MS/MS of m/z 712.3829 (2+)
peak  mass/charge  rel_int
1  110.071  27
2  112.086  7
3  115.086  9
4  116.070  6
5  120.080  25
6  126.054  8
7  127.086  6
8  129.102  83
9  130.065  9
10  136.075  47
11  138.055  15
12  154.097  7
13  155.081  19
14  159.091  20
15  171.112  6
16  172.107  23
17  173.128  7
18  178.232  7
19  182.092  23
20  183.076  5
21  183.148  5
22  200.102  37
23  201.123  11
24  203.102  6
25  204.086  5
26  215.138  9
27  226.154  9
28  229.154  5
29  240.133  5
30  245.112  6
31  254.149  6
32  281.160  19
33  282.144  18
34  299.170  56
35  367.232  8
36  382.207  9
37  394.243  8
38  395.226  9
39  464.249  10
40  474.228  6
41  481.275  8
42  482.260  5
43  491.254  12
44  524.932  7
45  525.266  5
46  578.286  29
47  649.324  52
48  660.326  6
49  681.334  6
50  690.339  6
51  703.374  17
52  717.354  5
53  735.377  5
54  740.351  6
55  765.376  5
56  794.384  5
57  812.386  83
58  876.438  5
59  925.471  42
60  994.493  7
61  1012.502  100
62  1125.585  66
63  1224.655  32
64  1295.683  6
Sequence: QAVLSLYASGRTTG (99%)
Precursor error: +3.2 ppm
Matched intensity: 67%
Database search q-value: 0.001
Measured neutral mass: 1422.751 Da
Order not fixed by the main ion series: G10-G14
Fragment assignments: 112.086 = imm. R-NH3 | 136.075 = imm. Y | 171.112 = internal AV | 172.107 = a2+ | 173.128 = internal LS-CO | 182.092 = b2-H2O+ | 183.076 = b2-NH3+ | 200.102 = b2+ | 201.123 = internal LS | 203.102 = internal TT | 281.160 = b3-H2O+ | 282.144 = b3-NH3+ | 299.170 = b3+ | 394.243 = b4-H2O+ | 395.226 = b4-NH3+ | 474.228 = y5-NH3+ | 481.275 = b5-H2O+ | 482.260 = b5-NH3+ | 491.254 = y5+ | 578.286 = y6+ | 649.324 = y7+ | 703.374 = prec-H2O++ | 794.384 = y8-H2O+ | 812.386 = y8+ | 925.471 = y9+ | 994.493 = y10-H2O+ | 1012.502 = y10+ | 1125.585 = y11+ | 1224.655 = y12+ | 1295.683 = y13+

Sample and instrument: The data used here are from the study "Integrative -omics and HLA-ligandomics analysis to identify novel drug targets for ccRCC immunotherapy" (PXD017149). Material from Homo sapiens was analysed. The sample: material: tumor tissue; clinical group: clear cell renal cell carcinoma; extract: HLA class II peptides (Tü39 and L243 immunoprecipitation). Prep note: protease digestion skipped. Precursors were fragmented using HCD; instrument: LTQ Orbitrap.